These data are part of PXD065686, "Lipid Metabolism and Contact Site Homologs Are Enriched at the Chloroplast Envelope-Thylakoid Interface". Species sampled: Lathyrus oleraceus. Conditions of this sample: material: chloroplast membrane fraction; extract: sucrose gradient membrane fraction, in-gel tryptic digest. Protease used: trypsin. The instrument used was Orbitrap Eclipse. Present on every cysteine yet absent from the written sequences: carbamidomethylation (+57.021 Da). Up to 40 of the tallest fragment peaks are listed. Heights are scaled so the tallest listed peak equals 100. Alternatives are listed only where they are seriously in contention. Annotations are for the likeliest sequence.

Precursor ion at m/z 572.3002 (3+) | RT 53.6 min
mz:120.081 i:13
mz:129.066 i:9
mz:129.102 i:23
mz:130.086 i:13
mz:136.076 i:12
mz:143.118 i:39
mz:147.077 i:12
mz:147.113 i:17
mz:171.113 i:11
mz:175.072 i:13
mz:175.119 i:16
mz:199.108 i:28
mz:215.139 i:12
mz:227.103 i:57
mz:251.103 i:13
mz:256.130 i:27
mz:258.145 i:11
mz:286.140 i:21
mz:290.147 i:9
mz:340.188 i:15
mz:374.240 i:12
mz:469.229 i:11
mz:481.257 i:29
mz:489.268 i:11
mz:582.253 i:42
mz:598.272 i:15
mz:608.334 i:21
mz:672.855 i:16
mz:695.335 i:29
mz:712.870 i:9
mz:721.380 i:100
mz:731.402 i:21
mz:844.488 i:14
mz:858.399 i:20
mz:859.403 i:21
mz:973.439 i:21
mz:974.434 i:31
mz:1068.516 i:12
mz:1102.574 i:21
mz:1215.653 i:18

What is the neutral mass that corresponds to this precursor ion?
Taking the proton mass 1.00728 off the m/z and then multiplying by 3 gives 1713.879 Da.

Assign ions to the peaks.
| m/z | ion |
|---|---|
| 129.10 | y1-18 |
| 130.09 | y1-17 |
| 147.08 | a2 |
| 147.11 | y1 |
| 175.07 | b2 |
| 256.13 | b3-18 |
| 258.15 | y2-17 |
| 340.19 | int. PEI |
| 374.24 | y3 |
| 469.23 | int. PEIE |
| 481.26 | y12^3 |
| 489.27 | y4 |
| 598.27 | int. PEIEE |
| 608.33 | y10^2 |
| 672.86 | y11^2 |
| 712.87 | y12-17^2 |
| 721.38 | y12^2 |
| 731.40 | y6 |
| 844.49 | y7 |
| 1102.57 | y9 |
| 1215.65 | y10 |

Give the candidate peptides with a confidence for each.
SSVPEIEELNKDVQK
Est. probability: 0.99
Close rivals: nothing close
Probably co-isolated: GLDYIYEDR [z=2] - b2 171.11, y1 175.12, b3 286.14, y2 290.15, y4 582.25, y5 695.34, y6 858.40